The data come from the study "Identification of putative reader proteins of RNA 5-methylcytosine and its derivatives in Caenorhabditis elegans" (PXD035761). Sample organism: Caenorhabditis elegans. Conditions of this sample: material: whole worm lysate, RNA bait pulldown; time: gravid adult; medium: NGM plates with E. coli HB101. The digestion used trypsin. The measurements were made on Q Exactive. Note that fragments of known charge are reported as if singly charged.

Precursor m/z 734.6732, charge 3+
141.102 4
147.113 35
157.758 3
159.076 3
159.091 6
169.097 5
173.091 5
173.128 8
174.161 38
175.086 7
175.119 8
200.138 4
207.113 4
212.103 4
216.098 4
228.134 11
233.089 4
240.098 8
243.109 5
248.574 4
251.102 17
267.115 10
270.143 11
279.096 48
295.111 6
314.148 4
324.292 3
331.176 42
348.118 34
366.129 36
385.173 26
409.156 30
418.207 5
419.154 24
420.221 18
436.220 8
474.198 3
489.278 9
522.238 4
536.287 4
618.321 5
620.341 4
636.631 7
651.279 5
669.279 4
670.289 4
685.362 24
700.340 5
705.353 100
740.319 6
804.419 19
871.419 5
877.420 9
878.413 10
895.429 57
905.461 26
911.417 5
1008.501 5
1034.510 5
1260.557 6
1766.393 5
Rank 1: MYNIEQFGGQETVSEVNTR
Chance of being right: 99%
Also possible: none in contention
Modifications: none | Precursor error: -3.7 ppm | Explained intensity: 28% | Bonds covered: 11 of 18 | Protein: Vang-like protein (vang-1, H2KY90)
Marked peaks: y1 at 175.119, internal GGQ at 243.109, a2 at 267.115, b2 at 295.111, b3 at 409.156, y4 at 489.278, b4 at 522.238, y5 at 618.321, b5 at 651.279, y6 at 705.353, y7 at 804.419, y8 at 905.461, y9 at 1034.510